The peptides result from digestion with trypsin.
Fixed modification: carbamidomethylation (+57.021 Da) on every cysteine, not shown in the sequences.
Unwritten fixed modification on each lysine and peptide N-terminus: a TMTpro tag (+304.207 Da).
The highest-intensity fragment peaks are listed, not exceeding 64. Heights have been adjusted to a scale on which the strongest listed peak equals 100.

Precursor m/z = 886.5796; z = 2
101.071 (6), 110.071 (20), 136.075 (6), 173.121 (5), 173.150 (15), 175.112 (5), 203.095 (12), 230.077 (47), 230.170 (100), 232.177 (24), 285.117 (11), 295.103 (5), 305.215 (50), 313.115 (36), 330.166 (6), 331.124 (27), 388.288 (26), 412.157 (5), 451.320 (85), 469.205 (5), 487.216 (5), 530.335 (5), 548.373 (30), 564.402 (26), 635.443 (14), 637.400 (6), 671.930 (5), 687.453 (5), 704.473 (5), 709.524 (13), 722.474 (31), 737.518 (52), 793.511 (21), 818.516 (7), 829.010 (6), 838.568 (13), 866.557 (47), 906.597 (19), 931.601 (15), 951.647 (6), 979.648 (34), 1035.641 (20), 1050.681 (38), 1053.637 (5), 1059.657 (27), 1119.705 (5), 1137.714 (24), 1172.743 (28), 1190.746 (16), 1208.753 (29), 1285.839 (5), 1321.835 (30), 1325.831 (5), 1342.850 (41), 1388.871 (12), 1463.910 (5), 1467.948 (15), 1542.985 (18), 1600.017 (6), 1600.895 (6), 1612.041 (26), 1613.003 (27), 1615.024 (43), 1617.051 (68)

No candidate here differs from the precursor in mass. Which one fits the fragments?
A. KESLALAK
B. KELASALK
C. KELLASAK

Option B, KELASALK. The counts of b and y ions that match are 8 for A, 14 for B and 8 for C.

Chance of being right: 0.99
Ions assigned: y(1) at 451.32, b(1) at 737.52, whole tag at 305.22, b(2) at 866.56, b(4) at 1050.68, b(3) at 979.65, y(4) at 722.47, b(7) at 1321.84, b(6) at 1208.75, y(2) at 564.40, b(5) at 1137.71, y(5) at 793.51, y(7) at 1035.64, y(6) at 906.60, b(6)-H2O at 1190.75, y(3) at 635.44, a(2) at 838.57, a(1) at 709.52, a(3) at 951.65, b(5)-H2O at 1119.71